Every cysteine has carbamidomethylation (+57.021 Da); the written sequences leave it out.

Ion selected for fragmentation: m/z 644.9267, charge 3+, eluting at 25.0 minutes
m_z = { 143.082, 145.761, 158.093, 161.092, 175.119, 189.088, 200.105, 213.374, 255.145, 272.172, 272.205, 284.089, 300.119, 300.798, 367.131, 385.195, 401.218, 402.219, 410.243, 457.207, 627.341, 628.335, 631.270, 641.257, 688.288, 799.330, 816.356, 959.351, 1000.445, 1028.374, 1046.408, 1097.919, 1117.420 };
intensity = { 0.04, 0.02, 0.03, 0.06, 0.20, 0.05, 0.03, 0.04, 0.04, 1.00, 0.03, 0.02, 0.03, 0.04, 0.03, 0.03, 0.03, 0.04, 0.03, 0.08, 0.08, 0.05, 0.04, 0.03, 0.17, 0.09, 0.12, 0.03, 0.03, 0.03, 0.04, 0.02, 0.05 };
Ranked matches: {"STEAHDGTCSAQGDEDPR": "99%"}
Molecular formula: C73H113N25O35S
Monoisotopic mass: 1931.7552 Da
Mass error: +1.6 ppm
Share of listed intensity explained: 75%
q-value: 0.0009
What each peak is: 272.17 [y2], 175.12 [y1], 688.29 [y6], 816.36 [y7], 799.33 [b8], 161.09 [a2], 189.09 [b2], 1117.42 [b11], 631.27 [y5], 255.15 [y2-NH3], 641.26 [b6], 1028.37 [b10-H2O], 959.35 [b9], 158.09 [y1-NH3], 200.11 [AQ internal], 300.12 [b3-H2O]

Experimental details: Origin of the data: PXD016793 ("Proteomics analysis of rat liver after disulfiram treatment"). Species of origin: Rattus norvegicus. Sample conditions: strain: Sprague-Dawley; material: liver; treatment: disulfiram; dose: 100 mg/kg body weight; medium: standard diet; time: 12 weeks. The digestion used trypsin. Peptides were fragmented with HCD and the spectra were recorded on Q Exactive.